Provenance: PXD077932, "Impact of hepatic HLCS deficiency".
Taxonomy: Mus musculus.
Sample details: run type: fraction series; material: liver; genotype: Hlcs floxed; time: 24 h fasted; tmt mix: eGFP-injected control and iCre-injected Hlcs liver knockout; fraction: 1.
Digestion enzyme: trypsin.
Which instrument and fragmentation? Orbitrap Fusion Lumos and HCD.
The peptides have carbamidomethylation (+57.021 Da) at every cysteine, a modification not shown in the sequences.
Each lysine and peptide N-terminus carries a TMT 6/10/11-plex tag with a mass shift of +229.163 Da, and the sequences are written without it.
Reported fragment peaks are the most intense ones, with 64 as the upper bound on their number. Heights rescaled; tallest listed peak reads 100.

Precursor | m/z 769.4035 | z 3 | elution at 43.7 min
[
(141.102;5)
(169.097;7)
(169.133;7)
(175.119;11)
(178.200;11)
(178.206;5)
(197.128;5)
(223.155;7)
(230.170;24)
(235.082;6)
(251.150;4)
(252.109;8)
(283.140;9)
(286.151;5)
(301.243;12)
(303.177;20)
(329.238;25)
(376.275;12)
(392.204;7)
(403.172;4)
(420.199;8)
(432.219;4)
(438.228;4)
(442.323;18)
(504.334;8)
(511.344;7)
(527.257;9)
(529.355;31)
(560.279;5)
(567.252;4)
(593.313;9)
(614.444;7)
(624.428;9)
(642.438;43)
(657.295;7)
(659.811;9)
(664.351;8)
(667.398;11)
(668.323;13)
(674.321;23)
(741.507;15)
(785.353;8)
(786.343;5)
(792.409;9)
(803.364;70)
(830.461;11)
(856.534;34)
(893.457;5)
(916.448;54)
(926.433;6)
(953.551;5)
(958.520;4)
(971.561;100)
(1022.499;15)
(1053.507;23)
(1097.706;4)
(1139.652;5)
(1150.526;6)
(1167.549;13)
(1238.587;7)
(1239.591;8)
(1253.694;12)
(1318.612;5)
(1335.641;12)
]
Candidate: VLSLVDDPANHIENQEQR
Certainty: secure, 99%
Other possibilities: none close
Mods: only the fixed ones
Molecular formula: C95[13C]4H161N28[15N]O34
Calculated mass: 2305.1865 Da
Intensity explained: 82%
Source protein: Large ribosomal subunit protein mL37 (Mrpl37, Q921S7)
Observed mass: 2305.189 Da
Peak labels: 141.102 = internal PA-CO, 169.097 = internal PA, 175.119 = y(1), 223.155 = internal HI-CO, 230.170 = cleaved tag, 251.150 = internal HI, 252.109 = internal NH, 283.140 = internal PAN, 286.151 = y(2)-NH3, 301.243 = a(1), 303.177 = y(2), 329.238 = b(1), 420.199 = internal PANH, 432.219 = y(3), 442.323 = b(2), 511.344 = b(3)-H2O, 527.257 = y(8)++, 529.355 = b(3), 560.279 = y(4), 614.444 = a(4), 624.428 = b(4)-H2O, 642.438 = b(4), 657.295 = y(5)-NH3, 659.811 = y(11)-NH3++, 668.323 = y(11)++, 674.321 = y(5), 741.507 = b(5), 785.353 = y(6)-H2O, 786.343 = y(6)-NH3, 803.364 = y(6), 856.534 = b(6), 916.448 = y(7), 953.551 = b(7)-H2O, 971.561 = b(7), 1053.507 = y(8), 1139.652 = b(9), 1150.526 = y(9)-NH3, 1167.549 = y(9), 1238.587 = y(10), 1239.591 = y(10) iso1, 1253.694 = b(10), 1318.612 = y(11)-NH3, 1335.641 = y(11)